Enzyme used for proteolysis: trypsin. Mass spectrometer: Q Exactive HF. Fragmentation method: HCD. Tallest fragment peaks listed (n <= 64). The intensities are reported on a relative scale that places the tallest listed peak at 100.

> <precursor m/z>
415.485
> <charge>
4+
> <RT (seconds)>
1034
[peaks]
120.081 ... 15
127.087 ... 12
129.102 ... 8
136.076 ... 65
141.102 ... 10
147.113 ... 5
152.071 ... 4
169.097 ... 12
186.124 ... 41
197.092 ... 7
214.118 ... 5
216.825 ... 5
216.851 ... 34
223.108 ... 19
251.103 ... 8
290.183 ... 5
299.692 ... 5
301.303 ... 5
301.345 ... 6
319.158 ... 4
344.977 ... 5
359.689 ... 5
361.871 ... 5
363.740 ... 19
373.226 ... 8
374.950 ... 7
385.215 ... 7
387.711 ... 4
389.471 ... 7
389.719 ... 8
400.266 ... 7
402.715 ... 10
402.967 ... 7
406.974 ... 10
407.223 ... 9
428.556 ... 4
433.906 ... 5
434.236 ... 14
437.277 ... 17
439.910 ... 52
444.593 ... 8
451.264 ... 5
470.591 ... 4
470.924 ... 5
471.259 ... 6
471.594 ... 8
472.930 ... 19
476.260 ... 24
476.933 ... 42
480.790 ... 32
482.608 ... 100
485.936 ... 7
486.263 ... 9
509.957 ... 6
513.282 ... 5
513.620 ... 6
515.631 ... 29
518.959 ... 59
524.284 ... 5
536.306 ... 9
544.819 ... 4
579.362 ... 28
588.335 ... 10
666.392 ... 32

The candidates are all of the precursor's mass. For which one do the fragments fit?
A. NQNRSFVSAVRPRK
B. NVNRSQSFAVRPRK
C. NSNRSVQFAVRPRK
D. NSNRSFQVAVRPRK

The peptide is NVNRSQSFAVRPRK (B).

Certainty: 0.99
Ions assigned: y1 147.113; y3 400.266; y6(2+) 363.740; y7(2+) 437.277; y8(2+) 480.790; y9(2+) 544.819; y10(2+) 588.335; y11(2+) 666.392; y11(3+) 444.593; y12(3+) 482.608; y13(3+) 515.631; b2 214.118; y1-H2O 129.102; y9-NH3(2+) 536.306; b2-NH3 197.092; a2 186.124; imm. F 120.081